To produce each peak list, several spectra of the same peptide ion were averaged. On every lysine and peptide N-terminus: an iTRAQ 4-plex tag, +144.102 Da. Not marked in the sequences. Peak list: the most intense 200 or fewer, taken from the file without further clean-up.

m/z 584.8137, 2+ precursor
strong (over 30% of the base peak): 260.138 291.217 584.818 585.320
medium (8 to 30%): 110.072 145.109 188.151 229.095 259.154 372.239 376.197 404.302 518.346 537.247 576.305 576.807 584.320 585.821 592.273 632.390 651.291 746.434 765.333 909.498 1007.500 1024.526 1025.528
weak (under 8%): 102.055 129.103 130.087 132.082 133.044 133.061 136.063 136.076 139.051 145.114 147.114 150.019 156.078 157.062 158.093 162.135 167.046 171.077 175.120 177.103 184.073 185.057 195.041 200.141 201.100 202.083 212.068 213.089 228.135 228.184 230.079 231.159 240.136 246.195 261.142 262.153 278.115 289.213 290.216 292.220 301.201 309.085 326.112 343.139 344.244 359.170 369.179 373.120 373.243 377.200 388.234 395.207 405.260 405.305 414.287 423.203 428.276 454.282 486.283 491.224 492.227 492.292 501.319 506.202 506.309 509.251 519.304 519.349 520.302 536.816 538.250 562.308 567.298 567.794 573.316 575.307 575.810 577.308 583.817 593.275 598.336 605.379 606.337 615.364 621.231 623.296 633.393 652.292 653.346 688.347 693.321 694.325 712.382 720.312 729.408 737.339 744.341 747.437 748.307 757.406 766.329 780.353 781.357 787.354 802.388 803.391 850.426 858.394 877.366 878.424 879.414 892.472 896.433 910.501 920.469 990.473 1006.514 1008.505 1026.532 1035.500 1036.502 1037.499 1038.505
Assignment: DYNNNIK
Certainty: very strong
Next best: none in contention
PTMs: only the fixed ones
Calculated monoisotopic mass: 1167.6128 Da
Explained intensity: 58%
Backbone bonds with an ion: 6 of 6
Order not shown by the fragments: none
Peak identities: 584.818 = precursor^2 | 291.217 = y1 | 585.320 = precursor^2 M+1 | 260.138 = b1 | 576.305 = precursor-NH3^2 | 404.302 = y2 | 145.109 = tag ion | 765.333 = b5 | 909.498 = y6 | 576.807 = precursor-NH3^2 M+1 | 585.821 = precursor^2 M+2 | 632.390 = y4 | 518.346 = y3 | 746.434 = y5 | 537.247 = b3 | 229.095 = int. NN | 651.291 = b4 | 136.076 = imm Y | 575.810 = precursor-H2O^2 | 292.220 = y1 M+1 | 423.203 = b2 | 766.329 = b5 M+1 | 910.501 = y6 M+1 | 878.424 = b6 | 395.207 = a2 | 729.408 = y5-NH3 | 892.472 = y6-NH3 | 615.364 = y4-NH3 | 748.307 = b5-NH3 | 501.319 = y3-NH3 | 509.251 = a3 | 343.139 = int. NNN | 737.339 = a5 | 747.437 = y5 M+1 | 879.414 = b6 M+1 | 577.308 = precursor-NH3^2 M+2 | 405.305 = y2 M+1 | 200.141 = int. NI-CO | 261.142 = b1 M+1 | 652.292 = b4 M+1 | 623.296 = a4 | 633.393 = y4 M+1 | 519.349 = y3 M+1 | 506.202 = int. YNNN | 538.250 = b3 M+1 | 228.135 = int. NI | 850.426 = a6 | 278.115 = int. YN | 201.100 = int. NN-CO

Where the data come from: Sample origin: Plasmodium falciparum. Fragmentation used: HCD.